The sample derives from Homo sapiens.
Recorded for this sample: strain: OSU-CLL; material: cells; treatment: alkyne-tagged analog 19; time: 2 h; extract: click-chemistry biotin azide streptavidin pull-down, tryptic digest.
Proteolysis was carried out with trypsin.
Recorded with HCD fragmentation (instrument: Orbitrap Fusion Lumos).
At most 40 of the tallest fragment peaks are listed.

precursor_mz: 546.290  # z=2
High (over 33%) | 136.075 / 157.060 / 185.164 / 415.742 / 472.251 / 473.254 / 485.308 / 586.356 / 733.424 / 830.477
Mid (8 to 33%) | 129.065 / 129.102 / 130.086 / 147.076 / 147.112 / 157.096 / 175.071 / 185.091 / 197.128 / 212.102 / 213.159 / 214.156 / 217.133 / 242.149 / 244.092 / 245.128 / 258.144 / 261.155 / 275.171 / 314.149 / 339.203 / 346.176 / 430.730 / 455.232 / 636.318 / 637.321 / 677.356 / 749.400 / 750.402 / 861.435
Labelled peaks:
y1 147.112
y2 275.171
y4 485.308
y5 586.356
y6 733.424
y7 830.477
y7++ 415.742
b2 175.071
y1-H2O 129.102
y1-NH3 130.086
y2-NH3 258.144
b2-H2O 157.060
b3-H2O 244.092
a2 147.076
internal PLQ 339.203
internal PFT 346.176
Match: SSSPFTPLQK
P(correct): 99%
Alternatives: none
PTMs: none; Chemical formula: C49H78N12O16; Theoretical neutral mass: 1090.5659 Da; Cleavages seen: 7 of 9; Organism: Homo sapiens; Precursor neutral mass: 1090.565 Da; Residues the ladder does not order: P7-L8